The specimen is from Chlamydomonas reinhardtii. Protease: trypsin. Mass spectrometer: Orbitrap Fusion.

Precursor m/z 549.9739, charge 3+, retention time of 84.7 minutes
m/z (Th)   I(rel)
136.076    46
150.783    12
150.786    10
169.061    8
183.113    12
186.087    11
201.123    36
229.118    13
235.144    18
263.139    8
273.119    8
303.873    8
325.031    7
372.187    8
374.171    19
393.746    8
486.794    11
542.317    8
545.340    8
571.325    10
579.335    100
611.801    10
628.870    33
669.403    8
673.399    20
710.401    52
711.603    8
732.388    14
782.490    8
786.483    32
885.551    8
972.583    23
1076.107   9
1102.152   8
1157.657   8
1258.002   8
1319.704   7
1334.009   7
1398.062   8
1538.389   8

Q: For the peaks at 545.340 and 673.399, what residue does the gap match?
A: For a gap of 128.059, the match is glutamine (Q), with residue mass 128.059.

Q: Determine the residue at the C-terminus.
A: That is arginine (R).

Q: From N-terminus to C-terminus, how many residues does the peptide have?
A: Number of residues: 14.

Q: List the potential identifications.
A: EVYVGQSVIQELKR, probability 0.99

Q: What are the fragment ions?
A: imm Y 136.076, internal GQ 186.087, a_2 201.123, b_2 229.118, internal VY-CO 235.144, internal VY 263.139, internal GQS 273.119, internal VGQS 372.187, b_3-H2O 374.171, y_6 2+ 393.746, y_8 2+ 486.794, y_9-NH3 2+ 542.317, y_4 545.340, y_10 2+ 579.335, y_11 2+ 628.870, y_5 673.399, y_12 2+ 710.401, y_6 786.483, y_7 885.551, y_8 972.583, y_10 1157.657

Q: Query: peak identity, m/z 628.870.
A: m/z: 628.870 | Ion: y_11 2+ | Description: the last 11 residues (VGQSVIQELKR), charge 2+

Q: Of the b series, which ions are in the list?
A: b2.

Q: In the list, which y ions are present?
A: y4, y5, y6, y7, y8, y10, y11 and y12.

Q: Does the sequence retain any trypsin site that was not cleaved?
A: 1 altogether: after K13.